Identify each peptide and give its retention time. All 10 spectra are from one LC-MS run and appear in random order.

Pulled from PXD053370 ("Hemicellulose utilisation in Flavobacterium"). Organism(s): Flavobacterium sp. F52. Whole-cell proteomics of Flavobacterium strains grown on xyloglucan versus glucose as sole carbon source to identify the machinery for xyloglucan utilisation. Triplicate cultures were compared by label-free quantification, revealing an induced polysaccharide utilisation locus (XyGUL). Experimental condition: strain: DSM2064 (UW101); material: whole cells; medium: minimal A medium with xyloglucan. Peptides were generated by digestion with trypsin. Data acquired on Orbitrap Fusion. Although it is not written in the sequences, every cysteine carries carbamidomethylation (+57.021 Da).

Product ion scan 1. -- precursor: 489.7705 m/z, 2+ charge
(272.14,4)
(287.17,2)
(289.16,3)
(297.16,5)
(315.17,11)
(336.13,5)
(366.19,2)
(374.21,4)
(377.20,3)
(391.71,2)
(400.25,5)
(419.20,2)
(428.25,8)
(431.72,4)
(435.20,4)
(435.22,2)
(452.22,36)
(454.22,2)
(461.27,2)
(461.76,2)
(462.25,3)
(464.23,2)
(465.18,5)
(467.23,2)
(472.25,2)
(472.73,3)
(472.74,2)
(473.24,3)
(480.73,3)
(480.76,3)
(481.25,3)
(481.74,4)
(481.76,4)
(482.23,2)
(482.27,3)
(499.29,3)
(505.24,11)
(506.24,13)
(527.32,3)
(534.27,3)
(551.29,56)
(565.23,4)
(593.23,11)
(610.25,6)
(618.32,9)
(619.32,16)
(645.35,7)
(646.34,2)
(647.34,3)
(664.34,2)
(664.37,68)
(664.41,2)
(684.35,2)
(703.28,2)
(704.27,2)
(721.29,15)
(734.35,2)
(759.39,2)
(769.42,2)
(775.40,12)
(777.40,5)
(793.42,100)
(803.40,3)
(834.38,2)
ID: GKELVYNR
Chance of being right: 99%
Fragment matches:
| m/z | ion |
|---|---|
| 272.14 | y2-NH3 |
| 287.17 | a3 |
| 289.16 | y2 |
| 297.16 | b3-H2O |
| 315.17 | b3 |
| 400.25 | a4 |
| 428.25 | b4 |
| 435.20 | y3-NH3 |
| 452.22 | y3 |
| 461.27 | y7(2+) |
| 480.76 | prec-H2O(2+) |
| 527.32 | b5 |
| 534.27 | y4-NH3 |
| 551.29 | y4 |
| 647.34 | y5-NH3 |
| 664.37 | y5 |
| 775.40 | y6-H2O |
| 793.42 | y6 |
Retention time: 12.6 min

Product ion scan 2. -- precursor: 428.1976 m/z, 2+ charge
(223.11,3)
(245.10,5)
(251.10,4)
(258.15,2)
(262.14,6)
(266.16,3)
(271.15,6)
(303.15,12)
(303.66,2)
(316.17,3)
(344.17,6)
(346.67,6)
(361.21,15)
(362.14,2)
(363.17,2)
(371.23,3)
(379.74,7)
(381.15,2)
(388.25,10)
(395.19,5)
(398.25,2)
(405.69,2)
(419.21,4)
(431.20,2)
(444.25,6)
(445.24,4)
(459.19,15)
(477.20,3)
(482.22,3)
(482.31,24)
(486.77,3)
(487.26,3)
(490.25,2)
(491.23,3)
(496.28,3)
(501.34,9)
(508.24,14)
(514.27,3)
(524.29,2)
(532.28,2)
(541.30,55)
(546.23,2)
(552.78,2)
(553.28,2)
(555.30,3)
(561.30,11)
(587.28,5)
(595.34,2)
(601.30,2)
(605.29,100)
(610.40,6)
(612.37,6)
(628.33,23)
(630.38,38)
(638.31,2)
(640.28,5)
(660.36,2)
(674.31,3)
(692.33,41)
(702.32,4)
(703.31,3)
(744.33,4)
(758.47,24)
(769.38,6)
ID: YSPM[Oxidation]VDK
Chance of being right: 99%
Fragment matches:
| m/z | ion |
|---|---|
| 223.11 | a2 |
| 251.10 | b2 |
| 262.14 | y2 |
| 271.15 | y5-CH4SO(2+) |
| 303.15 | y5(2+) |
| 344.17 | internal PM[Oxidation]V |
| 346.67 | y6(2+) |
| 361.21 | y3 |
| 362.14 | internal M[Oxidation]VD |
| 431.20 | internal SPM[Oxidation]V |
| 444.25 | y4-CH4SO |
| 459.19 | internal PM[Oxidation]VD |
| 508.24 | y4 |
| 541.30 | y5-CH4SO |
| 587.28 | y5-H2O |
| 605.29 | y5 |
| 628.33 | y6-CH4SO |
| 674.31 | y6-H2O |
| 692.33 | y6 |
Retention time: 12.4 min

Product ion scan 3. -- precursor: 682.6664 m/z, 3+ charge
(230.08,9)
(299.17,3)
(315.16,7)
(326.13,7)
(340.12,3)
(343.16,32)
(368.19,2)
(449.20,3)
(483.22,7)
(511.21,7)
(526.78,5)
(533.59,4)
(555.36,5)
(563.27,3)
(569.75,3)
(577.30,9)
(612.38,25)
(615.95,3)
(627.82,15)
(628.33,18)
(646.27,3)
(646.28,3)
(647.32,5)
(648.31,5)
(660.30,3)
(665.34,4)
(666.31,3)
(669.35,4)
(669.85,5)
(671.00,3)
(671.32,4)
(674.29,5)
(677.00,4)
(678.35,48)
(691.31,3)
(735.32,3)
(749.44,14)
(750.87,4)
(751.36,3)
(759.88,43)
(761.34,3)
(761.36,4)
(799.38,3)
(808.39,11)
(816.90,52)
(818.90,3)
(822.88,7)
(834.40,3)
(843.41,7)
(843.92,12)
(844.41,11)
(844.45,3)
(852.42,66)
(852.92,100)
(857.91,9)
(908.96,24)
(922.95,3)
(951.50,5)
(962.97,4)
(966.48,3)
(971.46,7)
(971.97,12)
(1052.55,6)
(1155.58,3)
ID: NDIANYTTTTSDHGPVIAR
Chance of being right: 99%
Fragment matches:
| m/z | ion |
|---|---|
| 299.17 | internal IAN |
| 315.16 | a3 |
| 326.13 | b3-NH3 |
| 343.16 | b3 |
| 511.21 | b5-NH3 |
| 526.78 | y10(2+) |
| 555.36 | y5 |
| 577.30 | y11(2+) |
| 612.38 | y6 |
| 627.82 | y12(2+) |
| 628.33 | y12(2+) 13C |
| 669.35 | y13-H2O(2+) |
| 669.85 | y13-H2O(2+) 13C |
| 677.00 | prec-NH3(3+) |
| 678.35 | y13(2+) |
| 691.31 | b6 |
| 749.44 | y7 |
| 750.87 | y14-H2O(2+) |
| 751.36 | y14-NH3(2+) |
| 759.88 | y14(2+) |
| 808.39 | y15-NH3(2+) |
| 816.90 | y15(2+) |
| 843.41 | y16-H2O(2+) |
| 843.92 | y16-NH3(2+) |
| 852.42 | y16(2+) |
| 852.92 | y16(2+) 13C |
| 908.96 | y17(2+) |
| 951.50 | y9 |
| 966.48 | y18(2+) |
| 1052.55 | y10 |
Retention time: 24.3 min

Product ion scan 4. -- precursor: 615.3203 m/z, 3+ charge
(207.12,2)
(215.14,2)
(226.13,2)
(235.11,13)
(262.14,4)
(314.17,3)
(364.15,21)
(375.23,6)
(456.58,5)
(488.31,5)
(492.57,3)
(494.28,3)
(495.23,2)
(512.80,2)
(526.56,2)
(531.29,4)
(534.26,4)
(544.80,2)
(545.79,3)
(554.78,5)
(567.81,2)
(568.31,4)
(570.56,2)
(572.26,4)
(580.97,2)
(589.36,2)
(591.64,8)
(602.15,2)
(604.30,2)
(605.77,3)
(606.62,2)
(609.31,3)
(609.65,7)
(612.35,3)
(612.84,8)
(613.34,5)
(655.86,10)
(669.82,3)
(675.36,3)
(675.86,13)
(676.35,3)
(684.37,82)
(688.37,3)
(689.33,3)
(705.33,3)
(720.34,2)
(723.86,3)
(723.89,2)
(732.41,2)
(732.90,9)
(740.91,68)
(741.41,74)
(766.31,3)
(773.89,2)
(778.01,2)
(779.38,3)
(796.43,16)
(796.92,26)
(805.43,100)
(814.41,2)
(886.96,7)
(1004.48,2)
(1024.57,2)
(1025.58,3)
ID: AYELGSAQHANLTILDK
Chance of being right: 99%
Fragment matches:
| m/z | ion |
|---|---|
| 207.12 | a2 |
| 235.11 | b2 |
| 262.14 | y2 |
| 364.15 | b3 |
| 375.23 | y3 |
| 488.31 | y4 |
| 494.28 | y14(3+) |
| 512.80 | y9(2+) |
| 534.26 | b5 |
| 567.81 | y10-H2O(2+) |
| 568.31 | y10-NH3(2+) |
| 589.36 | y5 |
| 609.31 | prec-H2O(3+) |
| 609.65 | prec-NH3(3+) |
| 612.35 | y11(2+) |
| 655.86 | y12(2+) |
| 669.82 | b13-H2O(2+) |
| 675.36 | y13-H2O(2+) |
| 675.86 | y13-NH3(2+) |
| 684.37 | y13(2+) |
| 732.41 | y14-NH3(2+) |
| 740.91 | y14(2+) |
| 741.41 | y14(2+) 13C |
| 796.43 | y15-H2O(2+) |
| 796.92 | y15-NH3(2+) |
| 805.43 | y15(2+) |
| 886.96 | y16(2+) |
| 1024.57 | y9 |
Retention time: 30.5 min

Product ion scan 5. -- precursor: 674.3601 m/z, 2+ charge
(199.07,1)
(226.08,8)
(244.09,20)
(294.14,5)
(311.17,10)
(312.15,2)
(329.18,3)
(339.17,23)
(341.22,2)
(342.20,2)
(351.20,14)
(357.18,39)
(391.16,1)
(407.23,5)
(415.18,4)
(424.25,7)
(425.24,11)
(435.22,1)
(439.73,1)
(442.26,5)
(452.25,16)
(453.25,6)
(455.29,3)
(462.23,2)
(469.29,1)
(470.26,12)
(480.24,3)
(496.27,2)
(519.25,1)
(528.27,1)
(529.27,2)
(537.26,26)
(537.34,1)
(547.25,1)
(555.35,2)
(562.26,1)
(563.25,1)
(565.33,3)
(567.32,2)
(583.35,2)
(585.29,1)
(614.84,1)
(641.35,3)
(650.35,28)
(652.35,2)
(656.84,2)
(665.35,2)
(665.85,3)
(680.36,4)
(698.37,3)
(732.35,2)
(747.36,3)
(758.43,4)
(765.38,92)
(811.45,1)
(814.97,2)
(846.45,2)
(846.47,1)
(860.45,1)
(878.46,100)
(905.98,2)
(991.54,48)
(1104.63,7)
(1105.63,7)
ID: ENLLIDLGEFGK
Chance of being right: 99%
Fragment matches:
| m/z | ion |
|---|---|
| 226.08 | b2-H2O |
| 244.09 | b2 |
| 329.18 | a3 |
| 339.17 | b3-H2O |
| 341.22 | internal NLL |
| 342.20 | internal LID |
| 351.20 | y3 |
| 357.18 | b3 |
| 415.18 | internal DLGE |
| 439.73 | y8(2+) |
| 442.26 | a4 |
| 452.25 | b4-H2O |
| 455.29 | internal LLID |
| 462.23 | y4-H2O |
| 470.26 | b4 |
| 480.24 | y4 |
| 496.27 | y9(2+) |
| 537.26 | y5 |
| 555.35 | a5 |
| 565.33 | b5-H2O |
| 583.35 | b5 |
| 650.35 | y6 |
| 665.35 | prec-H2O(2+) |
| 665.85 | prec-NH3(2+) |
| 680.36 | b6-H2O |
| 698.37 | b6 |
| 747.36 | y7-H2O |
| 765.38 | y7 |
| 811.45 | b7 |
| 860.45 | y8-H2O |
| 878.46 | y8 |
| 991.54 | y9 |
| 1104.63 | y10 |
| 1105.63 | y10 13C |
Retention time: 42.5 min

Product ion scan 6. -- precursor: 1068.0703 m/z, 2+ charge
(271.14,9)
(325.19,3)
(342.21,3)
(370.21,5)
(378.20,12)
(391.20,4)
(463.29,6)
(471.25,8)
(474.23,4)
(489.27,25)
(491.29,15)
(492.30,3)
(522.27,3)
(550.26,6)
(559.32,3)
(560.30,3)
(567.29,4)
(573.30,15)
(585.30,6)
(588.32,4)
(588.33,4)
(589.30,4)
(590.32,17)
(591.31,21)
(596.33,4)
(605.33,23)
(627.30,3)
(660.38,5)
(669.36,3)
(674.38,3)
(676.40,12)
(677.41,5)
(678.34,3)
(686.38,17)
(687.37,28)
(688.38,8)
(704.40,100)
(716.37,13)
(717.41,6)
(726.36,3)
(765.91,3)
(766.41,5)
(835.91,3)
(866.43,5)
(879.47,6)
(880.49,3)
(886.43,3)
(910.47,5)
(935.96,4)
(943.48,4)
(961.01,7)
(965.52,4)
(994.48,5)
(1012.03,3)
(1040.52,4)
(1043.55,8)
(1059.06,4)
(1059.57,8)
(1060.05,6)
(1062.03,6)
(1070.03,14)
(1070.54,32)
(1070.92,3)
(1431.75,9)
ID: LTYINVPINIQFETPGTSK
Chance of being right: 99%
Fragment matches:
| m/z | ion |
|---|---|
| 378.20 | b3 |
| 391.20 | internal YIN |
| 463.29 | a4 |
| 471.25 | y5-H2O |
| 489.27 | y5 |
| 491.29 | b4 |
| 590.32 | y6 |
| 605.33 | b5 |
| 676.40 | a6 |
| 686.38 | b6-H2O |
| 687.37 | b6-NH3 |
| 704.40 | b6 |
| 716.37 | y13(2+) |
| 765.91 | y14(2+) |
| 766.41 | y14(2+) 13C |
| 866.43 | y8 |
| 879.47 | y16(2+) |
| 961.01 | y17(2+) |
| 994.48 | y9 |
| 1059.06 | prec-H2O(2+) |
| 1059.57 | prec-NH3(2+) |
| 1431.75 | y13 |
Retention time: 42.1 min

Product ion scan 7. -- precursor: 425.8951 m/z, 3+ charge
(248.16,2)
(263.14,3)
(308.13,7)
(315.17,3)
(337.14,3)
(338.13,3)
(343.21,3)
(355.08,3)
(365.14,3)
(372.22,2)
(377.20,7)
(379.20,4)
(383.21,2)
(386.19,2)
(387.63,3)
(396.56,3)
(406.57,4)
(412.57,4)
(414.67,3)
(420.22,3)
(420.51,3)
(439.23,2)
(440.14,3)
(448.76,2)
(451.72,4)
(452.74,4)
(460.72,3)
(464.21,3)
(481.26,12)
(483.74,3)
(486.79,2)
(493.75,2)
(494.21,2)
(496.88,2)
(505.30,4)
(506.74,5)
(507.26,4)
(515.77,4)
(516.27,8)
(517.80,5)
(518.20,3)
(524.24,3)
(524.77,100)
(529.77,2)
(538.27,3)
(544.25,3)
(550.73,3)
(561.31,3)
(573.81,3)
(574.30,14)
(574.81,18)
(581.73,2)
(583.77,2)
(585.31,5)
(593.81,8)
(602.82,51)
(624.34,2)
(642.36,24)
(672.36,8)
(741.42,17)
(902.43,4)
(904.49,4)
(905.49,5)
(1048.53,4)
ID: AGVSGYVHKTEK
Chance of being right: 99%
Fragment matches:
| m/z | ion |
|---|---|
| 263.14 | internal YV |
| 308.13 | internal SGY |
| 315.17 | b4 |
| 377.20 | y3 |
| 383.21 | y10(3+) |
| 386.19 | b8(2+) |
| 420.22 | prec-NH3(3+) |
| 452.74 | y7(2+) |
| 481.26 | y8(2+) |
| 505.30 | y4 |
| 515.77 | y9-H2O(2+) |
| 524.77 | y9(2+) |
| 574.30 | y10(2+) |
| 574.81 | y10(2+) 13C |
| 593.81 | y11-H2O(2+) |
| 602.82 | y11(2+) |
| 624.34 | y5-H2O |
| 642.36 | y5 |
| 741.42 | y6 |
| 904.49 | y7 |
| 1048.53 | y9 |
Retention time: 11.3 min

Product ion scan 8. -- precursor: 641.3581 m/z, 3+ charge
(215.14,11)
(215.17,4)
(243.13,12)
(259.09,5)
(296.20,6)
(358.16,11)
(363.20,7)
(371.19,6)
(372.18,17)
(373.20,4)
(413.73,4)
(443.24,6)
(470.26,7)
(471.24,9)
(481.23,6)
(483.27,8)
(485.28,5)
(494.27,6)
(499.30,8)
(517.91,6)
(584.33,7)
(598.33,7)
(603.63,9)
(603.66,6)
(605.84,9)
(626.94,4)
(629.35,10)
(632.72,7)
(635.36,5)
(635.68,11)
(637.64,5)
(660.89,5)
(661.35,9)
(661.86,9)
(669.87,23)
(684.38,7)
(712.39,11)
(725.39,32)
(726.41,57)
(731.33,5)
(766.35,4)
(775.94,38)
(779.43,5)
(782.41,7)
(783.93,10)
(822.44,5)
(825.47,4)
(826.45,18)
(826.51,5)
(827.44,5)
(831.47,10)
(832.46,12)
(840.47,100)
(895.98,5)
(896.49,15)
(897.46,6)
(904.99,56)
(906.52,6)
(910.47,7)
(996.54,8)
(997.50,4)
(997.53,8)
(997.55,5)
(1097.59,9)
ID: IEEVIQLTGLTPESHKK
Chance of being right: 99%
Fragment matches:
| m/z | ion |
|---|---|
| 215.14 | a2 |
| 243.13 | b2 |
| 358.16 | internal EEV |
| 363.20 | y6(2+) |
| 372.18 | b3 |
| 413.73 | y7(2+) |
| 470.26 | internal EVIQ |
| 471.24 | b4 |
| 499.30 | y4 |
| 584.33 | b5 |
| 603.66 | y16(3+) |
| 605.84 | y11(2+) |
| 635.36 | prec-H2O(3+) |
| 635.68 | prec-NH3(3+) |
| 661.35 | y12-NH3(2+) |
| 669.87 | y12(2+) |
| 712.39 | b6 |
| 725.39 | y6 |
| 726.41 | y13(2+) |
| 775.94 | y14(2+) |
| 825.47 | b7 |
| 826.45 | y7 |
| 831.47 | y15-H2O(2+) |
| 840.47 | y15(2+) |
| 895.98 | y16-H2O(2+) |
| 896.49 | y16-NH3(2+) |
| 904.99 | y16(2+) |
| 996.54 | y9 |
| 997.53 | y9 13C |
| 1097.59 | y10 |
Retention time: 30.9 min

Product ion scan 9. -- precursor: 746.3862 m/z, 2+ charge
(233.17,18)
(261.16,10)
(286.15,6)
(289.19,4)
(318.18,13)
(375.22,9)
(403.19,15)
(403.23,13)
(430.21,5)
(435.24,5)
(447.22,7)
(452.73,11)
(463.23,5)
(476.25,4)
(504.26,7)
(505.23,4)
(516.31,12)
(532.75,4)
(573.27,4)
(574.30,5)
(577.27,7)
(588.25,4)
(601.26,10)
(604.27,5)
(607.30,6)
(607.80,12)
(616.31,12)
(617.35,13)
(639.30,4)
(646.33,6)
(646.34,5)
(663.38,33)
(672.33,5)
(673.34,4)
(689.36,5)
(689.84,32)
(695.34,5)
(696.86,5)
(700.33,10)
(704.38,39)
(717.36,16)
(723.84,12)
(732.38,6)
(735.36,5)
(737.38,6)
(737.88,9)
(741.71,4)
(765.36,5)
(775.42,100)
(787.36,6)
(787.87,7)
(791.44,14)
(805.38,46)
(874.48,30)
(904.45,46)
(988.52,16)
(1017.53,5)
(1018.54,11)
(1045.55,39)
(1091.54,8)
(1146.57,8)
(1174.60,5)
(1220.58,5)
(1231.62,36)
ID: LFGEGNVASLEDLK
Chance of being right: 99%
Fragment matches:
| m/z | ion |
|---|---|
| 233.17 | a2 |
| 261.16 | b2 |
| 318.18 | b3 |
| 375.22 | y3 |
| 447.22 | b4 |
| 504.26 | y4 |
| 601.26 | b6-NH3 |
| 607.30 | y12-H2O(2+) |
| 607.80 | y12-NH3(2+) |
| 616.31 | y12(2+) |
| 617.35 | y5 |
| 689.36 | a7 |
| 689.84 | y13(2+) |
| 700.33 | b7-NH3 |
| 704.38 | y6 |
| 717.36 | b7 |
| 737.38 | prec-H2O(2+) |
| 737.88 | prec-NH3(2+) |
| 775.42 | y7 |
| 874.48 | y8 |
| 988.52 | b10 |
| 1045.55 | y10 |
| 1174.60 | y11 |
| 1231.62 | y12 |
Retention time: 38.4 min

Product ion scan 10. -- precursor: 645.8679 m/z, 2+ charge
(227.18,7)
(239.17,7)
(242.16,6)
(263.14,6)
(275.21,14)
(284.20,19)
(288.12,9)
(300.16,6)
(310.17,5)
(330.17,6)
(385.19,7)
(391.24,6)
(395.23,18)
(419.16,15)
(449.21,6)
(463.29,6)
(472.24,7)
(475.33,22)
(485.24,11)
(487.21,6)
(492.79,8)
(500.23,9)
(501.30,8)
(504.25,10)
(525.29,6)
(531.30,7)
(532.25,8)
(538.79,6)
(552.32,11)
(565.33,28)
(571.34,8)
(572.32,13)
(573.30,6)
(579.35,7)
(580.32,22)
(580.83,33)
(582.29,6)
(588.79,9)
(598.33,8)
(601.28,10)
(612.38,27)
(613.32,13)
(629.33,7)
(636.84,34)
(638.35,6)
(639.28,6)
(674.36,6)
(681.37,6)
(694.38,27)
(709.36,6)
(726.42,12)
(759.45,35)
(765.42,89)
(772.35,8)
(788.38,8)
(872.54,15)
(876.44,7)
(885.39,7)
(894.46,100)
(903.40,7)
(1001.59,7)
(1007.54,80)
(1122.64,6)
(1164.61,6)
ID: VAILEAEGITFK
Chance of being right: 99%
Fragment matches:
| m/z | ion |
|---|---|
| 284.20 | b3 |
| 300.16 | internal EGI |
| 395.23 | y3 |
| 565.33 | y5 |
| 579.35 | b6-H2O |
| 694.38 | y6 |
| 765.42 | y7 |
| 876.44 | y8-H2O |
| 894.46 | y8 |
| 1007.54 | y9 |
Retention time: 39.0 min